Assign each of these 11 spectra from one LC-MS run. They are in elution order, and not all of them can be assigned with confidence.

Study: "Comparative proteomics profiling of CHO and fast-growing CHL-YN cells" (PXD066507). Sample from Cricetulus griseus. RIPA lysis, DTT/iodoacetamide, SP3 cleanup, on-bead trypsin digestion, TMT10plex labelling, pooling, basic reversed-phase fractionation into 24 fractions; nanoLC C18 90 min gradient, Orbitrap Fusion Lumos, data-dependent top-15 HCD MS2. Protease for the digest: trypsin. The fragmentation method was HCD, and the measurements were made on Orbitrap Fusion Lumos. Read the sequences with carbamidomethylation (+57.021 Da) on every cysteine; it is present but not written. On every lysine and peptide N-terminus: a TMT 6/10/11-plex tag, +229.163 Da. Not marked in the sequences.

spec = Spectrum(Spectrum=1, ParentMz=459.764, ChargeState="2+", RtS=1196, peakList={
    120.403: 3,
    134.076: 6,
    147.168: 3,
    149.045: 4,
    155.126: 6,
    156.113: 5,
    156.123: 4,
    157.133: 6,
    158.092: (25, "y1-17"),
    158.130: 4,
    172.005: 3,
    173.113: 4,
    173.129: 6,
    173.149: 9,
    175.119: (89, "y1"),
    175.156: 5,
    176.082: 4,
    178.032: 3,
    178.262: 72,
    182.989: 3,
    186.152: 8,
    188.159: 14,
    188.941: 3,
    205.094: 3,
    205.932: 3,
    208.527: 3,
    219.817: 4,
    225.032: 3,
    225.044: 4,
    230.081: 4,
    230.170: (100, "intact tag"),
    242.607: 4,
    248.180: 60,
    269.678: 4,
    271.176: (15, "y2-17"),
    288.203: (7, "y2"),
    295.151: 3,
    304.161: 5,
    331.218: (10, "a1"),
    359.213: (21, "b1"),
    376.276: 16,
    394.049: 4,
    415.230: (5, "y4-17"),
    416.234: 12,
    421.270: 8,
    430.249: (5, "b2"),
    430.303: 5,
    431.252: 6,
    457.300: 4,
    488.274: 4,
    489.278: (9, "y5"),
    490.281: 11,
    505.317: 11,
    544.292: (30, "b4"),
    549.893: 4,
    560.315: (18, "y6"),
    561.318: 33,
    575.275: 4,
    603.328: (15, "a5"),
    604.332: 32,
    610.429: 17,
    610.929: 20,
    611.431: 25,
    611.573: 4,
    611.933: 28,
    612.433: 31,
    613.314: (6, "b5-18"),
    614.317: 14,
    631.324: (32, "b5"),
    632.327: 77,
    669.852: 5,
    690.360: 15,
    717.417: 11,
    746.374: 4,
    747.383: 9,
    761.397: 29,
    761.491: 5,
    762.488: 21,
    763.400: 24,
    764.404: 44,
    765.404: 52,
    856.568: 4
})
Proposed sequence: EAGGSIR - 0.45; something else - 0.55

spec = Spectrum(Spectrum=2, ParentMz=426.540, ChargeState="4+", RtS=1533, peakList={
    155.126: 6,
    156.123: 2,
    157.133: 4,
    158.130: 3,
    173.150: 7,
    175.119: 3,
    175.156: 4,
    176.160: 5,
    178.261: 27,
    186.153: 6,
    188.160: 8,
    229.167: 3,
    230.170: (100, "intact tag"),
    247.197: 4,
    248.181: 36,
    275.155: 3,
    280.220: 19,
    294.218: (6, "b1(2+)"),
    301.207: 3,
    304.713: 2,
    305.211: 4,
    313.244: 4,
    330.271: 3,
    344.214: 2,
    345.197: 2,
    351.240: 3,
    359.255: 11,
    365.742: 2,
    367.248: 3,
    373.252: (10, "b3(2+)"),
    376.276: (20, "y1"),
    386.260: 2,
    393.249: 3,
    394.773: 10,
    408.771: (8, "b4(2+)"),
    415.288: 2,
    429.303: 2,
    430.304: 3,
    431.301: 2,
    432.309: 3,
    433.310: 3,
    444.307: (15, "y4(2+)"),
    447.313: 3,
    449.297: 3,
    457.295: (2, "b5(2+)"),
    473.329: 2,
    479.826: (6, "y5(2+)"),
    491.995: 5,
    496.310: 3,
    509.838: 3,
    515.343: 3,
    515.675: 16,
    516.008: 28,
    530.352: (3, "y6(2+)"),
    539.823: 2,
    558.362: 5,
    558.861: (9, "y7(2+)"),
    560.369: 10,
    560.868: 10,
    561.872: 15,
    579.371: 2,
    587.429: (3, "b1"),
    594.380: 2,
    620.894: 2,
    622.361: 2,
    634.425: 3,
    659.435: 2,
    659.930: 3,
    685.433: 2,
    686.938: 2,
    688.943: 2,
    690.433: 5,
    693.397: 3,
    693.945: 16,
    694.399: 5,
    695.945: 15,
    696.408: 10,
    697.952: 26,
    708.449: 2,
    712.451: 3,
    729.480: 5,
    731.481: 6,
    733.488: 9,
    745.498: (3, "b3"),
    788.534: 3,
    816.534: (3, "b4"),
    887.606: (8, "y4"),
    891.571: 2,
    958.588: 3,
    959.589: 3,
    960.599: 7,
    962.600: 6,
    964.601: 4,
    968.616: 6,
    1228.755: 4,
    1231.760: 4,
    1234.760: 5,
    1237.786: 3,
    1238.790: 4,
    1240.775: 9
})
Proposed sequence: KGTAPGKK - 0.90
Chemical formula: C66[13C]16H143N15[15N]4O18

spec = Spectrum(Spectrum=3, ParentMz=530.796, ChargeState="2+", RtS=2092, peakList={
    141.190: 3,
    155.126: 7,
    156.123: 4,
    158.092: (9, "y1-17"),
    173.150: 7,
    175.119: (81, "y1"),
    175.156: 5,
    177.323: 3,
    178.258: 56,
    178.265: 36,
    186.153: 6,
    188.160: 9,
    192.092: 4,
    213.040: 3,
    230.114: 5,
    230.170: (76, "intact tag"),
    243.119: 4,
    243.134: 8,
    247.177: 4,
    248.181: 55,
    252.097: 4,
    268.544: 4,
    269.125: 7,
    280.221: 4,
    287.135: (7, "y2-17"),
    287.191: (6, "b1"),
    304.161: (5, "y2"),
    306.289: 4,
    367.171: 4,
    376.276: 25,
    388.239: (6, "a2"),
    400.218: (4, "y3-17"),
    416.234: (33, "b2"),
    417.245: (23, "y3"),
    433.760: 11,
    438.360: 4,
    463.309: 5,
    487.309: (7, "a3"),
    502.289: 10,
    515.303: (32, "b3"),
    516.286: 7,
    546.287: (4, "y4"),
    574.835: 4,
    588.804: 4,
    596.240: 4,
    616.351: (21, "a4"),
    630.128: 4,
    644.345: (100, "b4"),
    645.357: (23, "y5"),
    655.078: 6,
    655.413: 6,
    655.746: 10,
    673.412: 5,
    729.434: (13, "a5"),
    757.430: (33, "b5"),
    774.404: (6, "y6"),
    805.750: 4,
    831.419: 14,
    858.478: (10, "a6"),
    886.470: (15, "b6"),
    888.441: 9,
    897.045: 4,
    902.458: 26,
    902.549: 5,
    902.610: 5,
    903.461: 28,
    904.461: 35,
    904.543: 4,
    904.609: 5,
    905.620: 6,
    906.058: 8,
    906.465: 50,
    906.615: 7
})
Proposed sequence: GEVELER - 0.45; GEVEIER - 0.45
The I/L forms fit the peaks equally well.

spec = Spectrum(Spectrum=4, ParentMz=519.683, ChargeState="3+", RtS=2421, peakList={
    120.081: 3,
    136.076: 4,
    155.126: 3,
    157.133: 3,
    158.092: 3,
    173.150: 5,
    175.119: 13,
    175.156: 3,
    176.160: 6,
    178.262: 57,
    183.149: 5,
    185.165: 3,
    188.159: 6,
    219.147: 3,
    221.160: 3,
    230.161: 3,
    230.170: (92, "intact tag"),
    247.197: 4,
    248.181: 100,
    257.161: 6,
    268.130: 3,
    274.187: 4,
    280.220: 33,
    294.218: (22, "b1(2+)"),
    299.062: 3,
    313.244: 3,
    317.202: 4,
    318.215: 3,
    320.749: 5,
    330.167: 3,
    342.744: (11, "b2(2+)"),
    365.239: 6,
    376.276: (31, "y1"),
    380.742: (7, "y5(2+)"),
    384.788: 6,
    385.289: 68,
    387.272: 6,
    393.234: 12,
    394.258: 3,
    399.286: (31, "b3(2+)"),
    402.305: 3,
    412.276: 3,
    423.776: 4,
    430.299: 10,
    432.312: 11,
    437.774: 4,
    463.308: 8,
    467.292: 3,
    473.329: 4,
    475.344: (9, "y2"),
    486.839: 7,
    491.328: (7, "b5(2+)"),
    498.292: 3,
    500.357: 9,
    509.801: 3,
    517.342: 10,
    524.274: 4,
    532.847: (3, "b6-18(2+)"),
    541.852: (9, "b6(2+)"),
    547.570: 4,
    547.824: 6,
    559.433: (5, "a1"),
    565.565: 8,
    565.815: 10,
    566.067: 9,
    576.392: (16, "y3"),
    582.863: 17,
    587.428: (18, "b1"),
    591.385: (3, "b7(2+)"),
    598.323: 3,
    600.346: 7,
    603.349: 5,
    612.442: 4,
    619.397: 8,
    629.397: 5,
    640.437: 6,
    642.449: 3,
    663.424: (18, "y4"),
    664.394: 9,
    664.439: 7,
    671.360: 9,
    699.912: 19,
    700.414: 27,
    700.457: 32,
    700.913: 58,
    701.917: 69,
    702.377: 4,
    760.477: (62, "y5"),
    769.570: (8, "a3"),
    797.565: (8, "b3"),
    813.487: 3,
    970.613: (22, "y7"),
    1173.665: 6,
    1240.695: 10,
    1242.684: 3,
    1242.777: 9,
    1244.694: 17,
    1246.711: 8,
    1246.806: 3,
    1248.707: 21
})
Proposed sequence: KPIPSTVK - 0.99
Chemical formula: C64[13C]12H132N13[15N]3O17

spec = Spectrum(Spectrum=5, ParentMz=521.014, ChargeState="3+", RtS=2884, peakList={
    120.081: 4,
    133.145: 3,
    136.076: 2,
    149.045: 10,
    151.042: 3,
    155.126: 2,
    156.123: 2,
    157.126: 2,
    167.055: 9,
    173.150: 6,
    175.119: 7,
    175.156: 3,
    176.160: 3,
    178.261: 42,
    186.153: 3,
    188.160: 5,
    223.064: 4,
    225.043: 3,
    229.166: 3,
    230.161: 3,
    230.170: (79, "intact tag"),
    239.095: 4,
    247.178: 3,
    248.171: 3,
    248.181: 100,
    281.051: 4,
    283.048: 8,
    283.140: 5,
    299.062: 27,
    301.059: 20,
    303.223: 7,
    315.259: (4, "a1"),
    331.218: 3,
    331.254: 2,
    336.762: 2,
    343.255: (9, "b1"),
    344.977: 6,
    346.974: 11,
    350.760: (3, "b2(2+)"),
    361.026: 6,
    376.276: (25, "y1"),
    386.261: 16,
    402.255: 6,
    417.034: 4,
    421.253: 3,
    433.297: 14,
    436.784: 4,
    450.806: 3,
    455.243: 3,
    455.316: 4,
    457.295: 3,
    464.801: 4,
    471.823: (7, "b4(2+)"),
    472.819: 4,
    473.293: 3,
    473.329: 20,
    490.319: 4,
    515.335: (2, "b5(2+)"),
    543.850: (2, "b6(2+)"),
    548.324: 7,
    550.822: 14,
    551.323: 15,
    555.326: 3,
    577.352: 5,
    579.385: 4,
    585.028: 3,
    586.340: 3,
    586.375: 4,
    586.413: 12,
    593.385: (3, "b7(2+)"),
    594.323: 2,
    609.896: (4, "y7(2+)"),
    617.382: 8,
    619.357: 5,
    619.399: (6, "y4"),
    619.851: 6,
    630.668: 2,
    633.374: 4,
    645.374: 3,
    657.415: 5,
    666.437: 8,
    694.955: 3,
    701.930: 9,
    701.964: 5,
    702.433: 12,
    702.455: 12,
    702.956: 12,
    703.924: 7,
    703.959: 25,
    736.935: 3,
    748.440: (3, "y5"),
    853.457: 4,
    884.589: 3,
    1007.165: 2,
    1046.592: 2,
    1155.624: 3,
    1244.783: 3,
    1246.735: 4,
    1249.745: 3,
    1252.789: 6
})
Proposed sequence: LKLESGVK - 0.90
Chemical formula: C63[13C]12H132N13[15N]3O18

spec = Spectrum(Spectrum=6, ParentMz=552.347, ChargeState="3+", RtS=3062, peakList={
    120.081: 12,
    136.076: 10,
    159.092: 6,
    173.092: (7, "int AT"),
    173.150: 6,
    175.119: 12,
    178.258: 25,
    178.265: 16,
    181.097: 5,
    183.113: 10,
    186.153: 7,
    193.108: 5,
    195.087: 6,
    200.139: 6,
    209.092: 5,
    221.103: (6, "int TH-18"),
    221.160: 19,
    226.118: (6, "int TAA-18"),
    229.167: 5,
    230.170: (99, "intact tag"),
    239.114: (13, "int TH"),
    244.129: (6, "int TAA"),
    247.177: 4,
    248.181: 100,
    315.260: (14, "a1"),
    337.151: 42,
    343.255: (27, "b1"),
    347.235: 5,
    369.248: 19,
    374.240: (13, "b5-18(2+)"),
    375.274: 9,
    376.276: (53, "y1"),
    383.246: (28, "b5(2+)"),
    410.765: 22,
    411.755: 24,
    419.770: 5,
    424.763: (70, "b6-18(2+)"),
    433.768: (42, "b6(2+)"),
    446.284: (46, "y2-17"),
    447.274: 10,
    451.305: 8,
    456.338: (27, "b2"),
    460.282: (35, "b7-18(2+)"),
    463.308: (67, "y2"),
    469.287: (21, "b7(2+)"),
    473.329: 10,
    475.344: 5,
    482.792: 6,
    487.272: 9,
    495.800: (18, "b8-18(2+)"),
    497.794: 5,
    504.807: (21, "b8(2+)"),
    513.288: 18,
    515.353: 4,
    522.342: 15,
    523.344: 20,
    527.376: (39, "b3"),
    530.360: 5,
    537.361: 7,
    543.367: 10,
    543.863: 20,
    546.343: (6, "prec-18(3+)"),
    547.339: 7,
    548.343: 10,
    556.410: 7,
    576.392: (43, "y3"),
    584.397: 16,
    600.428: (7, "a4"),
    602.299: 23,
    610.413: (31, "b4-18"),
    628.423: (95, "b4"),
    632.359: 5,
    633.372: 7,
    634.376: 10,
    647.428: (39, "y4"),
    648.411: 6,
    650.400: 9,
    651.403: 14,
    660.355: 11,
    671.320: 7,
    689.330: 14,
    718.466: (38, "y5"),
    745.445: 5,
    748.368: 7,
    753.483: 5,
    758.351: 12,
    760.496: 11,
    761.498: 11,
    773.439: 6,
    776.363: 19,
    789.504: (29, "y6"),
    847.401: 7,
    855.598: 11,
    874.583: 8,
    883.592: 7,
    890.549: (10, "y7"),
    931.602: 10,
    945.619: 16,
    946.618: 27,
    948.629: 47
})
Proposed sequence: LLATHTAAALSK - 0.99
Chemical formula: C69[13C]8H133N17[15N]2O20 | Source protein: NADH dehydrogenase [ubiquinone] flavoprotein 3, mitochondrial (Ndufv3, G3HLE5) | Protein positions: 66-77

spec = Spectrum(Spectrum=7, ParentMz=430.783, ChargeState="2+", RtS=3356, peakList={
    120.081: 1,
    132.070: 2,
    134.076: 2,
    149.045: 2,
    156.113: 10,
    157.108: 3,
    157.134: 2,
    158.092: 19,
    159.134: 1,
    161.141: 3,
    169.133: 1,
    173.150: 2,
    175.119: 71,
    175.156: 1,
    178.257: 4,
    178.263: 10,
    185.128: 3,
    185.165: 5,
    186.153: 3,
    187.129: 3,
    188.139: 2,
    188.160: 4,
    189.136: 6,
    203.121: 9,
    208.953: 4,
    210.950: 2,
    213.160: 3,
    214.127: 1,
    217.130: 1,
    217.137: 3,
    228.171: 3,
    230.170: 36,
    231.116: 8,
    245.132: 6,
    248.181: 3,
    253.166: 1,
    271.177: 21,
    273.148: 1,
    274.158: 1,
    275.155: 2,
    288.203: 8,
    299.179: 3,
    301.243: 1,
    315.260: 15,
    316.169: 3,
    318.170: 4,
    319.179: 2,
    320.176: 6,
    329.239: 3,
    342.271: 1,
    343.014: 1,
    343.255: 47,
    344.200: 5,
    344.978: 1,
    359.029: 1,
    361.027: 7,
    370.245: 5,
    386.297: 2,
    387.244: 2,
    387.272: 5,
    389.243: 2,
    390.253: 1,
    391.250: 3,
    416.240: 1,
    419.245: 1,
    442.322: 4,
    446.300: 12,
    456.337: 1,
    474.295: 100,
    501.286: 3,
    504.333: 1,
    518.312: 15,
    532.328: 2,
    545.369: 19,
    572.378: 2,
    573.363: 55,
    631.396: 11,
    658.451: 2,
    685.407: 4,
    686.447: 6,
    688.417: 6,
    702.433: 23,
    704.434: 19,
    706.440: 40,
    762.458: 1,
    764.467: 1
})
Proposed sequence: unknown

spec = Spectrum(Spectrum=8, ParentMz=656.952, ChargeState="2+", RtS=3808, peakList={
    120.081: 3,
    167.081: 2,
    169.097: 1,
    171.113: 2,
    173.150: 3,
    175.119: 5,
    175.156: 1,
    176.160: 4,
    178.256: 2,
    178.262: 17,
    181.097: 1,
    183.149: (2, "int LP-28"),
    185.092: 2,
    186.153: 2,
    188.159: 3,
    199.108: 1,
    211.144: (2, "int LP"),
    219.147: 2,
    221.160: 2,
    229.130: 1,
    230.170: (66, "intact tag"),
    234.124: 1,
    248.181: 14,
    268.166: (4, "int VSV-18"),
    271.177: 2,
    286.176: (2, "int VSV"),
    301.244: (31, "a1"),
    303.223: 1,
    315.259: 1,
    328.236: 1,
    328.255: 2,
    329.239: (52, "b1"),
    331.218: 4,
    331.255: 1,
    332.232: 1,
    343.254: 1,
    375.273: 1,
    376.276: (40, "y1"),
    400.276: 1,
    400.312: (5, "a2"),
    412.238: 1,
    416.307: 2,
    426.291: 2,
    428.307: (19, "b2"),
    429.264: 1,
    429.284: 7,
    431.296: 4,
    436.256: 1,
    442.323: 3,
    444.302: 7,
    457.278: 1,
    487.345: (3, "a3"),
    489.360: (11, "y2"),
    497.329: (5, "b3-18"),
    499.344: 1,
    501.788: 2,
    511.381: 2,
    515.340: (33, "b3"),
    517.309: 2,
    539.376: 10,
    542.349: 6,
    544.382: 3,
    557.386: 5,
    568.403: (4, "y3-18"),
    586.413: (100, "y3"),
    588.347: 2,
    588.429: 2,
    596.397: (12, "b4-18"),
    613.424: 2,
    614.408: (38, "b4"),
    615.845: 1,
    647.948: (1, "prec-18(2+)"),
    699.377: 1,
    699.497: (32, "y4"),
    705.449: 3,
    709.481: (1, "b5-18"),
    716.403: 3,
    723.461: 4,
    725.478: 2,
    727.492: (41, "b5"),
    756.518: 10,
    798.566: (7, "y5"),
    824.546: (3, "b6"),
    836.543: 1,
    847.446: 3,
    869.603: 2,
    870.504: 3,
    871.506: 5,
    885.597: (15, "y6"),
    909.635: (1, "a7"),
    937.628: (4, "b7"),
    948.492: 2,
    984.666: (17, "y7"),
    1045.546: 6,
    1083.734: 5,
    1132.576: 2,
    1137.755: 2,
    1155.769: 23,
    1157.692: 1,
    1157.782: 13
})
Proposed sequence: VVSVLPIK - 0.98
Chemical formula: C57[13C]8H115N11[15N]2O14 | Source protein: Ig-like domain-containing protein (A0A8C2MFY8) | Protein positions: 185-192
Probable co-eluting peptide: VPLPSLSPTMQAGTIAR, 3+, precursor 656.71. Ions: 175.119: y1; 426.291: b2; 517.309: y5; 539.376: b3; 588.347: y6; 716.403: y7; 723.461: b5; 836.543: b6; 847.446: y8; 948.492: y9; 1045.546: y10; 1132.576: y11

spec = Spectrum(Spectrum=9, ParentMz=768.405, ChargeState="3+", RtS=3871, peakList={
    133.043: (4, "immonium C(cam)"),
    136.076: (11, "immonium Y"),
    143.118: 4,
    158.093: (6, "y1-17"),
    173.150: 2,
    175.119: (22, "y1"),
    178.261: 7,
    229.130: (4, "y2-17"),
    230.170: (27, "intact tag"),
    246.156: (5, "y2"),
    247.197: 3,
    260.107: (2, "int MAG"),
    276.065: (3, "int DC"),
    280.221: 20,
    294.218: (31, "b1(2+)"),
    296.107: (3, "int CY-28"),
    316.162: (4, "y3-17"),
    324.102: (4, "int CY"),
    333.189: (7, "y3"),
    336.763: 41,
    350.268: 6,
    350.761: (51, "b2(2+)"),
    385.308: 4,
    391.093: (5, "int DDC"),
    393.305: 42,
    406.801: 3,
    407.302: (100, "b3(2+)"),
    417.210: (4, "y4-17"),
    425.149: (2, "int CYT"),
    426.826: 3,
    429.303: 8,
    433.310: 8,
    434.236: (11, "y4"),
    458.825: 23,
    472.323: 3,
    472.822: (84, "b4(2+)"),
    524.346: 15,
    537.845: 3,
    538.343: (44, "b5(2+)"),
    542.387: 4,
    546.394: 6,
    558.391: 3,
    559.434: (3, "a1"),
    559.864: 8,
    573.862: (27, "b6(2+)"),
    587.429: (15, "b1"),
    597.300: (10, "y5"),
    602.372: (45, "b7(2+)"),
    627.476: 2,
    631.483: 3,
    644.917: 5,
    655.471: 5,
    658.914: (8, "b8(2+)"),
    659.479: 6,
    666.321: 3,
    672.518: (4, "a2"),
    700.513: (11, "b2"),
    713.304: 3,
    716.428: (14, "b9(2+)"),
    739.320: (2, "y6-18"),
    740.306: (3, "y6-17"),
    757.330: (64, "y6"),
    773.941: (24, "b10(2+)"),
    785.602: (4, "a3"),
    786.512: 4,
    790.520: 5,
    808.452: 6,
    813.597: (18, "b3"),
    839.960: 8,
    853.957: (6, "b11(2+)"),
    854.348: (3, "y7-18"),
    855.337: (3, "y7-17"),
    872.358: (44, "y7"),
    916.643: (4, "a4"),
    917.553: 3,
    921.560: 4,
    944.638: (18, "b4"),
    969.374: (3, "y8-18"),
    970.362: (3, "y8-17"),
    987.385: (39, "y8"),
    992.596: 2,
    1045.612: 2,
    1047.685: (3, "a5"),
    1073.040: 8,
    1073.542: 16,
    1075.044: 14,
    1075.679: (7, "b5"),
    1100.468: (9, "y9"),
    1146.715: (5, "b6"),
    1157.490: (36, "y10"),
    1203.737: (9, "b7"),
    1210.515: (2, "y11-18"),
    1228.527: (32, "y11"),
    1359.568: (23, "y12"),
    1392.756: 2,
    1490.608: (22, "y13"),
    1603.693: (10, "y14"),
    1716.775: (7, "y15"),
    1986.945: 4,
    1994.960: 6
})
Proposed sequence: KLLMMAGIDDCYTSAR - 0.99
Chemical formula: C93[13C]8H169N23[15N]2O29S3

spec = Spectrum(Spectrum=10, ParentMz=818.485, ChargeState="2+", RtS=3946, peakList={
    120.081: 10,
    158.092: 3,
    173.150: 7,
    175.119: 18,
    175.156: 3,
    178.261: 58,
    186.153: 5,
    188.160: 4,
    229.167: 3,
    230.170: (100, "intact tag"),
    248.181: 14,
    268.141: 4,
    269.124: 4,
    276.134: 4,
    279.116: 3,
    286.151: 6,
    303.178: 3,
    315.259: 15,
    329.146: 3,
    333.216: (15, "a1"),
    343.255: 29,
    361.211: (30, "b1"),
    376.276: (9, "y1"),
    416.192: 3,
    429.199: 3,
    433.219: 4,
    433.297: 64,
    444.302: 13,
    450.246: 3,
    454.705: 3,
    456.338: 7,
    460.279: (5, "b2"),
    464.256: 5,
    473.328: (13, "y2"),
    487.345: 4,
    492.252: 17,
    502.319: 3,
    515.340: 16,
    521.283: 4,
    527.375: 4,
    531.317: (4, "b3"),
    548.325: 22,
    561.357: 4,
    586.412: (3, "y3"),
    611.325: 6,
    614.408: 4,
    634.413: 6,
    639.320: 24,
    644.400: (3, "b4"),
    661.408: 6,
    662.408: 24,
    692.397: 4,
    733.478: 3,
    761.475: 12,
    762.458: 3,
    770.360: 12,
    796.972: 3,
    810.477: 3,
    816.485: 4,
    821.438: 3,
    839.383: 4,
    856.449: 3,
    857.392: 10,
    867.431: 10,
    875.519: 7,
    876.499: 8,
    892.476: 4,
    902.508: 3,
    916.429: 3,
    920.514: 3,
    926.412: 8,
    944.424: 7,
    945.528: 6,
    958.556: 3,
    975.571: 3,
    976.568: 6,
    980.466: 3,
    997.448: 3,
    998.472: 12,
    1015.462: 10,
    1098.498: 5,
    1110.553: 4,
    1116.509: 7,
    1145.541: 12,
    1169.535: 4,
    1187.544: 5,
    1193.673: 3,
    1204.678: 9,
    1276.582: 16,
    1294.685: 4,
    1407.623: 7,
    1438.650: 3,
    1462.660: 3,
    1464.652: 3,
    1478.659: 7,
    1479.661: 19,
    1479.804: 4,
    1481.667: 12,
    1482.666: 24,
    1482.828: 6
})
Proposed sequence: MVALSTSMLPK - 0.55; something else - 0.45
Probable co-eluting peptide: MMFMSSATAFQR, 2+, precursor 818.90. Ions: 175.119: y1; 303.178: y2; 450.246: y3; 492.252: b2; 521.283: y4; 639.320: b3; 770.360: b4; 857.392: b5; 867.431: y8; 944.424: b6; 998.472: y9; 1015.462: b7; 1116.509: b8; 1145.541: y10; 1187.544: b9; 1276.582: y11

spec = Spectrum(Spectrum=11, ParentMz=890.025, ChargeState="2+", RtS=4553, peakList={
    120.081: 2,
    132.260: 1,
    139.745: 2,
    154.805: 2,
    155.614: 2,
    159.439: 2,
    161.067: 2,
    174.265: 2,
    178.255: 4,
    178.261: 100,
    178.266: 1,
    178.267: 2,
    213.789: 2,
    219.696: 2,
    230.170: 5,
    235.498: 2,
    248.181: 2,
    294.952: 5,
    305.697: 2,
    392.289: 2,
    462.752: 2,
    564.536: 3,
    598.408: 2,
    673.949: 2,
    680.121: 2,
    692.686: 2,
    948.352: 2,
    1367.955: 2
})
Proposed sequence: none found